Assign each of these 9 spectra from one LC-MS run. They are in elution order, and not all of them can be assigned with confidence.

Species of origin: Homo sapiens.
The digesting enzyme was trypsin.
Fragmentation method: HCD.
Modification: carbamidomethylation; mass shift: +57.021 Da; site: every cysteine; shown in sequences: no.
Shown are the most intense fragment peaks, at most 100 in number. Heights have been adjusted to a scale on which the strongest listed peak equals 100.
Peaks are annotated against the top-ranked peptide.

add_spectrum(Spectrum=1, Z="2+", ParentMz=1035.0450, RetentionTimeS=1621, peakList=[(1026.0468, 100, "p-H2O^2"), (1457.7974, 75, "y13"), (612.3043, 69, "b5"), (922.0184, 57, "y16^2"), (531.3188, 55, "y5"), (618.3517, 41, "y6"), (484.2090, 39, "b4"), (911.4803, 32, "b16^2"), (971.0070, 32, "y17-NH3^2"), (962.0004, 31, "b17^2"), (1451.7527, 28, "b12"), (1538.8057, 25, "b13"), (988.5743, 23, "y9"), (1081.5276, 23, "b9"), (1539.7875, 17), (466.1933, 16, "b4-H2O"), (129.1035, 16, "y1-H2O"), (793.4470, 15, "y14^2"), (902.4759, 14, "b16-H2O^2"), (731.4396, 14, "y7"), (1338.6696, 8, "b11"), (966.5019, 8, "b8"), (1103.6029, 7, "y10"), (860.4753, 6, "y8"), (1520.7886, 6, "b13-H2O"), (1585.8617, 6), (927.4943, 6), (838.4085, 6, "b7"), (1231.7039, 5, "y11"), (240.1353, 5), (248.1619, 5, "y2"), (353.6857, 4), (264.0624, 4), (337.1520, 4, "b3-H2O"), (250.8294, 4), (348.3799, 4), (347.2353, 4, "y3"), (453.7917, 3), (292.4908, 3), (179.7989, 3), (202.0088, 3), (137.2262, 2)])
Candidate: (-17.03)-QDKEKPEKDKEISPSVTK [99%]
Calculated mass: 2068.0688 Da

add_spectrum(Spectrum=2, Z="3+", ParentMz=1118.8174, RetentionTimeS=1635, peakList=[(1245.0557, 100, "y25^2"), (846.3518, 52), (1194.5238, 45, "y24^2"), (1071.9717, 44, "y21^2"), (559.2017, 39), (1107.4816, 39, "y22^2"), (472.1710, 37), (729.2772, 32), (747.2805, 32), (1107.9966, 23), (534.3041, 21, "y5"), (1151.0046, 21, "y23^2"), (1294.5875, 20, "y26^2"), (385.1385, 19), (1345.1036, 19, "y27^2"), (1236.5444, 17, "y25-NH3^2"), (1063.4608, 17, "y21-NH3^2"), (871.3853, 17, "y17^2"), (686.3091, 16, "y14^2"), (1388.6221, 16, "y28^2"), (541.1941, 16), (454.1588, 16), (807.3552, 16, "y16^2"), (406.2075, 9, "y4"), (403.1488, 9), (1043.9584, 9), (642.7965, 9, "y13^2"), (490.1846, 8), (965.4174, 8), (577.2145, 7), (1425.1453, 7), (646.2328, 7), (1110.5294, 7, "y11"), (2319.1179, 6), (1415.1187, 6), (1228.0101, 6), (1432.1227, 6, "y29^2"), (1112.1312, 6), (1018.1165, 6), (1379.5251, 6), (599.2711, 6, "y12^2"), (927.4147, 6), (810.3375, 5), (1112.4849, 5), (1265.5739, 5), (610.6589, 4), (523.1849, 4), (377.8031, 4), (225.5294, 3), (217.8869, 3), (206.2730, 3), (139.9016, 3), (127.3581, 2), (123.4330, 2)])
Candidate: (+42.01)-SSSTSSSTVTSSAGSEQQNQSSSGSESTDKGSSR [90%]
Calculated mass: 3353.4211 Da

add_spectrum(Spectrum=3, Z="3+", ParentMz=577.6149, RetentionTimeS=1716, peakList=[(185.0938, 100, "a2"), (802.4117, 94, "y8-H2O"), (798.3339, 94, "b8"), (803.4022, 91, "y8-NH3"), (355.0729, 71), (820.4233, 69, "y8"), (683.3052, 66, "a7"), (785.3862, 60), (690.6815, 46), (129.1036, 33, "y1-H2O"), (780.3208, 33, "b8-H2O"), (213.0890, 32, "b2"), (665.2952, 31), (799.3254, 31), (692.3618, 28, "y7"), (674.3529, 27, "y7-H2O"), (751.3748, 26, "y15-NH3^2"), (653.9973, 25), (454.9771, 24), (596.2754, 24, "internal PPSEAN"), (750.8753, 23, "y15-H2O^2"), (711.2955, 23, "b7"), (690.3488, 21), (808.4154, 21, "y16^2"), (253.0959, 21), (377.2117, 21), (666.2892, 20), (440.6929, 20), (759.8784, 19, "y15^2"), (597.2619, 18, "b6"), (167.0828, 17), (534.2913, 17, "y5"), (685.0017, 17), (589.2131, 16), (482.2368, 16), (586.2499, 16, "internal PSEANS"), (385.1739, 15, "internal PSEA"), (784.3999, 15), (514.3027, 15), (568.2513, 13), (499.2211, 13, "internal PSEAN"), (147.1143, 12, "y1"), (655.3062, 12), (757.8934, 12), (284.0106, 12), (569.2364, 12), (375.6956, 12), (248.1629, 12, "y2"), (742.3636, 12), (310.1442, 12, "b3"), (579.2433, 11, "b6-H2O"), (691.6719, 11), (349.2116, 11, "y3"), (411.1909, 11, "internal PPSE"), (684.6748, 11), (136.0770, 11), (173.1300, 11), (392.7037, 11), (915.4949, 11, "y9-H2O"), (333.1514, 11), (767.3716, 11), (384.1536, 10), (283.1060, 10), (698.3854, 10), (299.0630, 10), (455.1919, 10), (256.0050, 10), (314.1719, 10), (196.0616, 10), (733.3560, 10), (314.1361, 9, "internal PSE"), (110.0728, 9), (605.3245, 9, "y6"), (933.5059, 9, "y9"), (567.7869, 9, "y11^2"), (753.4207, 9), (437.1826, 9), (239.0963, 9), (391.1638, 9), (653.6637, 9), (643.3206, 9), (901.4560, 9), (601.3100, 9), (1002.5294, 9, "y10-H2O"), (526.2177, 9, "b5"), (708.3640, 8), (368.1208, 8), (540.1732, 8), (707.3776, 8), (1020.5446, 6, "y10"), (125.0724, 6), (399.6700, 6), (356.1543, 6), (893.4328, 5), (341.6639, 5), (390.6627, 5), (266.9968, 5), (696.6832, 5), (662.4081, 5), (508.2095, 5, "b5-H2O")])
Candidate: DPPSEANSIQSANATTK [99%]
Calculated mass: 1729.8119 Da

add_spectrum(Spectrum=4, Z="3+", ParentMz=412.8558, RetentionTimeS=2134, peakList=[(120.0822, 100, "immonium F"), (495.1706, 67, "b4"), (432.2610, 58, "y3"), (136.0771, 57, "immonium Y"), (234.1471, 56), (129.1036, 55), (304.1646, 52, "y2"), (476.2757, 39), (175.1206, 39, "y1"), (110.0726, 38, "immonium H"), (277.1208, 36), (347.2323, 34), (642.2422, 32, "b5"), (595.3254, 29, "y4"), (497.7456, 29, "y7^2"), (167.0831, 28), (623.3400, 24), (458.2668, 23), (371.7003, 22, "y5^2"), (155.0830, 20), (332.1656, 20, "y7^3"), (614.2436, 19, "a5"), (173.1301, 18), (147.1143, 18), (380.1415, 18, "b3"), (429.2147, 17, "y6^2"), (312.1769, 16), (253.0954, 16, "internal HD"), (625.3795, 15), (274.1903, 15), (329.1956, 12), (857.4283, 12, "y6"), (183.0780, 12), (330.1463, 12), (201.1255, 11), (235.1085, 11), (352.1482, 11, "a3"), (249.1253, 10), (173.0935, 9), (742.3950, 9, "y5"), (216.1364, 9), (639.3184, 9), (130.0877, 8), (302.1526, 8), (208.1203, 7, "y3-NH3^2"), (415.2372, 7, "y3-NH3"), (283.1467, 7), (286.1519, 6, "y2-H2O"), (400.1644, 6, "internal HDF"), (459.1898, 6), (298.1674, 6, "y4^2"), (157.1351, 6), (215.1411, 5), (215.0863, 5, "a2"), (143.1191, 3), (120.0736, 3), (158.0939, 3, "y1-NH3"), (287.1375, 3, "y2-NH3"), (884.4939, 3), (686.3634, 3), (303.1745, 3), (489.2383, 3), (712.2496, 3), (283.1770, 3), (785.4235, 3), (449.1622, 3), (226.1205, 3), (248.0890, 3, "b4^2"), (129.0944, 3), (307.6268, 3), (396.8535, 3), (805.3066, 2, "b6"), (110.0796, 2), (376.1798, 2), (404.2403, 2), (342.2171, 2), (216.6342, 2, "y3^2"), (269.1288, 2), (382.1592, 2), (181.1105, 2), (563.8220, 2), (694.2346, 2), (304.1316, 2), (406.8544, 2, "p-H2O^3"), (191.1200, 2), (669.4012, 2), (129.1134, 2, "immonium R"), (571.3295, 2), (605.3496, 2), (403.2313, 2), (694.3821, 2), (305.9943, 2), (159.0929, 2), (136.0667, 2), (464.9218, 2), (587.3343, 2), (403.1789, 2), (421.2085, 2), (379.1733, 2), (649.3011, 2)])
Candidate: (-17.03)-QMHDFYKER [99%]
Calculated mass: 1235.5393 Da

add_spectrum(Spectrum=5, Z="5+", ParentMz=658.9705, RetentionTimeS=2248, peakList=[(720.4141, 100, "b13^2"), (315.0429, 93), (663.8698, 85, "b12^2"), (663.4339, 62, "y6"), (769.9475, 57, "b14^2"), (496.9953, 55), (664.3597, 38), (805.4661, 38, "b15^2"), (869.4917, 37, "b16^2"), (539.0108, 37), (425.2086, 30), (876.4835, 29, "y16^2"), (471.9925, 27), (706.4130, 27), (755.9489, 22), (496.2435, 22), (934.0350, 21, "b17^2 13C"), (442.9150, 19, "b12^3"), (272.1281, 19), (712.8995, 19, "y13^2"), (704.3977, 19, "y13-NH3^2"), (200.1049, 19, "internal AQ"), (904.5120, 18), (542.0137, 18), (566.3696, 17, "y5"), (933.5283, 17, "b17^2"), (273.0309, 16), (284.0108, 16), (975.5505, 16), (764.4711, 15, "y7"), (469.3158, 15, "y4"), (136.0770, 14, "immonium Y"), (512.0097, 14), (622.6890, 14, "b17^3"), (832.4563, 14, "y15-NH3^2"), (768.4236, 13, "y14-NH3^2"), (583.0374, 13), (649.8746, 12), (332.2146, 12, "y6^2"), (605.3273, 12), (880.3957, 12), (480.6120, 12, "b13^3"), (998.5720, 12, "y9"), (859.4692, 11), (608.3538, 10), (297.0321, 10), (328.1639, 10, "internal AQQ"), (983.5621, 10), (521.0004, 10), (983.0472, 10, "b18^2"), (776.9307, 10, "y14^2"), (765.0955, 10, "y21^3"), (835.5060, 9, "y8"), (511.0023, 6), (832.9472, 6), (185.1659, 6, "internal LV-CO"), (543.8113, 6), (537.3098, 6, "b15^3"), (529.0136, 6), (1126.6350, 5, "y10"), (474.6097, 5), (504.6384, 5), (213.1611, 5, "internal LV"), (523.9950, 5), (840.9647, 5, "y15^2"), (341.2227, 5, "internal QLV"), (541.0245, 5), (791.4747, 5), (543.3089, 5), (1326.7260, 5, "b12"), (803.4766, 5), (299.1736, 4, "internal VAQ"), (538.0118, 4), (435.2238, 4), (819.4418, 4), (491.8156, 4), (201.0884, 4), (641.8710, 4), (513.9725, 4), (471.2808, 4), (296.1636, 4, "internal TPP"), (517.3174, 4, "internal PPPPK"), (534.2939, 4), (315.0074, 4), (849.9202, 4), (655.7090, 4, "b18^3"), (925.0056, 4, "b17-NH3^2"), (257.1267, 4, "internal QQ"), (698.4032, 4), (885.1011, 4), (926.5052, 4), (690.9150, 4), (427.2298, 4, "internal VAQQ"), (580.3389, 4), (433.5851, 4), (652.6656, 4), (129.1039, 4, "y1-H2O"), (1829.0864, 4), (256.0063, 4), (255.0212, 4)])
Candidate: GTSTRKPRINSQLVAQQVAQQYATPPPPKK at M+1 [90%]
Calculated mass: 3288.8055 Da

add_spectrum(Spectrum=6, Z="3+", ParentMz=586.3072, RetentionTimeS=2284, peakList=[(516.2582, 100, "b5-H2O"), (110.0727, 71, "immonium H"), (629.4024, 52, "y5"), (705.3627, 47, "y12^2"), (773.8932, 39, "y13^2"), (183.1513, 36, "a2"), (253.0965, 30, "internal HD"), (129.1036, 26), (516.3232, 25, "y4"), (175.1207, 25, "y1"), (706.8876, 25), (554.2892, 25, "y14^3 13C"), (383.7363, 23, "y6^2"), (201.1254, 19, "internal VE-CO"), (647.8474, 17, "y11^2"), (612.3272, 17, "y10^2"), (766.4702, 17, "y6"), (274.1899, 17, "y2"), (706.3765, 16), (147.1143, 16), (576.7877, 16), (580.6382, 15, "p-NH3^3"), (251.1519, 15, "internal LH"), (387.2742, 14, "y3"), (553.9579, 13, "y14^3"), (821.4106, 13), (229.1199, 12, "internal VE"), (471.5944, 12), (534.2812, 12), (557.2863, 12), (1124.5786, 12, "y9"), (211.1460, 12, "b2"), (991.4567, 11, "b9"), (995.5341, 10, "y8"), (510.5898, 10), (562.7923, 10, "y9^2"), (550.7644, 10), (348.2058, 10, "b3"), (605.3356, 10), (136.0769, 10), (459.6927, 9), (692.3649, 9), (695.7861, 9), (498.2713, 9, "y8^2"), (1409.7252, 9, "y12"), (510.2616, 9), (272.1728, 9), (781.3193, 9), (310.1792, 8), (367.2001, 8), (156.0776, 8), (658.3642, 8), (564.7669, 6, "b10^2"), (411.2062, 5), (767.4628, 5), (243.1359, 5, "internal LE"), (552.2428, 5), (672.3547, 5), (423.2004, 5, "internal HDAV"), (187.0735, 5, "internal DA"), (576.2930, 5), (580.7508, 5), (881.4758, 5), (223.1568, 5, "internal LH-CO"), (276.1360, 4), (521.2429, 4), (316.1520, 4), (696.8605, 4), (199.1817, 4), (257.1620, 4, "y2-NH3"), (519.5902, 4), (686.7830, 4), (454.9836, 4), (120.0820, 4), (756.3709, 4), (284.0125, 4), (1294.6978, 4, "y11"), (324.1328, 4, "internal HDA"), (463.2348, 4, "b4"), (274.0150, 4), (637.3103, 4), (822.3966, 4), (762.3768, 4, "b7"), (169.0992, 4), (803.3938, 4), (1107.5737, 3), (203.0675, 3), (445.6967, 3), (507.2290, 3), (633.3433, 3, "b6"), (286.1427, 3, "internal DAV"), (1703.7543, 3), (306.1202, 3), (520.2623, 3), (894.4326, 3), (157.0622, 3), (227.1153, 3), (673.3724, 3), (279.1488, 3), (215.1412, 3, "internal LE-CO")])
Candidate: PLHDAVENDHLEIVR [99%]
Calculated mass: 1755.8904 Da

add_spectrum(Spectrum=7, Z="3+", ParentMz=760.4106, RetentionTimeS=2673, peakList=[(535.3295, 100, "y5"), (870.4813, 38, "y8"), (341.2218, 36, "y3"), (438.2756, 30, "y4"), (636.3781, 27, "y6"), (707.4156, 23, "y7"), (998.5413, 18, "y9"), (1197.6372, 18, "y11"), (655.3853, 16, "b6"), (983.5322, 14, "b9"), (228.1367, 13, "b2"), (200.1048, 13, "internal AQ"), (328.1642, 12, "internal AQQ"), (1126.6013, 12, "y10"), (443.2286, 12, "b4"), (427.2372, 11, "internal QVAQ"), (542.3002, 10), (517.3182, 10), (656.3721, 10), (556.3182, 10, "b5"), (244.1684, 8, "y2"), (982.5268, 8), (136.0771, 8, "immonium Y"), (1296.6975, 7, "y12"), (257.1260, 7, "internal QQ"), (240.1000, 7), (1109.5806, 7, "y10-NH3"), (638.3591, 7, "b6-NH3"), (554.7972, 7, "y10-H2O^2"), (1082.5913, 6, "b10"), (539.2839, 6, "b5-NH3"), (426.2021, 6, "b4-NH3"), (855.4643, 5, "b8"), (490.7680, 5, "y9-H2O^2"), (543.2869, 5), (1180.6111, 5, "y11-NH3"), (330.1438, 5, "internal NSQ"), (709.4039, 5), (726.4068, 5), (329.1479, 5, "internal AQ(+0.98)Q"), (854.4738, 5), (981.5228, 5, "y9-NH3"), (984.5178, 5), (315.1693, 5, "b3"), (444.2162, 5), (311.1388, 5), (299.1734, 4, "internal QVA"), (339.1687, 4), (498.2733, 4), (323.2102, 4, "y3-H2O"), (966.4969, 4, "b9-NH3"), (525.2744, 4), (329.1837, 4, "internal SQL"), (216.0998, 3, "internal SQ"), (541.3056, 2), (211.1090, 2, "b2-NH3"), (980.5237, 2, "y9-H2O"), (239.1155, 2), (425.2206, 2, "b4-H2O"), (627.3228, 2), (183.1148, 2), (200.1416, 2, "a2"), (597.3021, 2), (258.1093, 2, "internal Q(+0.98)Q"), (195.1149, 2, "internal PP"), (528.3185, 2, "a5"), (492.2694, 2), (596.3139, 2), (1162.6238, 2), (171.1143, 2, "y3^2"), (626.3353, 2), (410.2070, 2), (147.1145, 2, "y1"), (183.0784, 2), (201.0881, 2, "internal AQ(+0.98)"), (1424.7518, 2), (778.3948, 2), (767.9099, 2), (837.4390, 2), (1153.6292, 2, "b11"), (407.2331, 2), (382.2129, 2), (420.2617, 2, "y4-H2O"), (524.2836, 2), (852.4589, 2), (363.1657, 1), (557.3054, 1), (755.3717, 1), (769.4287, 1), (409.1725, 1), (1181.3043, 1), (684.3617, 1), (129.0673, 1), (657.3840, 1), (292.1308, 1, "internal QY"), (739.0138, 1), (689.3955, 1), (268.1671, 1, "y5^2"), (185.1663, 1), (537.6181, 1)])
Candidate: INSQLVAQ(+0.98)QVAQQYATPPPPK [70%]; else INSQLVAQQ(+0.98)VAQQYATPPPPK [20%]; else INSQ(+0.98)LVAQQVAQQYATPPPPK [5%]

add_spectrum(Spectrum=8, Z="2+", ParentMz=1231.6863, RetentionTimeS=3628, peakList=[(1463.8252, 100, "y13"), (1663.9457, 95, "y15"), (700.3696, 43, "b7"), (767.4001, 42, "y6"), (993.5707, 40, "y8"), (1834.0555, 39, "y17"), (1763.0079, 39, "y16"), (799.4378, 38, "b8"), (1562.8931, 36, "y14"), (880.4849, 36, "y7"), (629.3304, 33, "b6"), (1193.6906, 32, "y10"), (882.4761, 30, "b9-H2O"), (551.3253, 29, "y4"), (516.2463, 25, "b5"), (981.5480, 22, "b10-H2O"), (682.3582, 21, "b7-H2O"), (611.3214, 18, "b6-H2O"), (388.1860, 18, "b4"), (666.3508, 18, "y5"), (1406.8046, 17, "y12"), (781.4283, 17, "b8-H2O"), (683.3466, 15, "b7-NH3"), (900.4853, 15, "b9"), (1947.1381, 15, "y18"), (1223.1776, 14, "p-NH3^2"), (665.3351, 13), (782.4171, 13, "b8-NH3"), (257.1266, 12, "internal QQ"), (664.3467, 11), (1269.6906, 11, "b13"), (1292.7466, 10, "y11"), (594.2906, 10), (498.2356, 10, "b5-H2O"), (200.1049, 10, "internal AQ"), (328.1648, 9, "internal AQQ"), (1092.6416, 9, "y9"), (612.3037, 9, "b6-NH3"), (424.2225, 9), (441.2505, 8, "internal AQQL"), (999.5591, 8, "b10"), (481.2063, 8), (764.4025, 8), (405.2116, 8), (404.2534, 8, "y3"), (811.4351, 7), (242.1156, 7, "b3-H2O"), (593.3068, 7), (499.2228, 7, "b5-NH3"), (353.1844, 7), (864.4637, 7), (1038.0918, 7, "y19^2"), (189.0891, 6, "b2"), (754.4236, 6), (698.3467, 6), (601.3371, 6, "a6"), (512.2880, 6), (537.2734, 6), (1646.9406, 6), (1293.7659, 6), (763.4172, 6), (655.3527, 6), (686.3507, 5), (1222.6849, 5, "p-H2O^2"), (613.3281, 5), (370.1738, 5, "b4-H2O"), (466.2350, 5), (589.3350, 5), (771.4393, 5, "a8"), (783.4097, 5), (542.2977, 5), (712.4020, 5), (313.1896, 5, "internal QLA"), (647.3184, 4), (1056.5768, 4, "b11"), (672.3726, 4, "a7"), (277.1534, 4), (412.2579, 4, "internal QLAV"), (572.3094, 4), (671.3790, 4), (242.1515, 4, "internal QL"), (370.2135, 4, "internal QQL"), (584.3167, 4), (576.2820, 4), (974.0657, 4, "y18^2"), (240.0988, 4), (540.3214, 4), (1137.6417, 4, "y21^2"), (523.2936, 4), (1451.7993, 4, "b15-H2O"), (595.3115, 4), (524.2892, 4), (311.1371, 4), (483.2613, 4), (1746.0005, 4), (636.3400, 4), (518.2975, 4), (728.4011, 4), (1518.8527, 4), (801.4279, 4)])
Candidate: STAQQLAVTVGNVTVIITDFKEK [99%]
Calculated mass: 2461.3428 Da

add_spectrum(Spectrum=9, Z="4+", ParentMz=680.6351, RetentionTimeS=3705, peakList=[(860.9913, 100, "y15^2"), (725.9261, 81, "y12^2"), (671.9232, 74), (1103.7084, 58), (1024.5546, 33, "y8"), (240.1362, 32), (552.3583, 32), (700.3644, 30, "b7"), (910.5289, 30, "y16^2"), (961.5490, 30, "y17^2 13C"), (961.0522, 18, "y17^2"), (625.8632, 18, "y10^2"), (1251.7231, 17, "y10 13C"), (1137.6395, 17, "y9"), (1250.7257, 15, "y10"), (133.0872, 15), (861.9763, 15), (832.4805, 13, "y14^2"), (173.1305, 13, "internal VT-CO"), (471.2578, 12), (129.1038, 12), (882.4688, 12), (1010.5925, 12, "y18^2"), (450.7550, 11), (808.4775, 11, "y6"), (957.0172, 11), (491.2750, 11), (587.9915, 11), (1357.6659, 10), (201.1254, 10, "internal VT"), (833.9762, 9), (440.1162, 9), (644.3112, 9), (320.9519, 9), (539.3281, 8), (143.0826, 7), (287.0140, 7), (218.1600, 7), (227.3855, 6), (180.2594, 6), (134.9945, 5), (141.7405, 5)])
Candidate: STAQQLAVTVGNVTVIITDFKEKTR [90%]
Calculated mass: 2718.4916 Da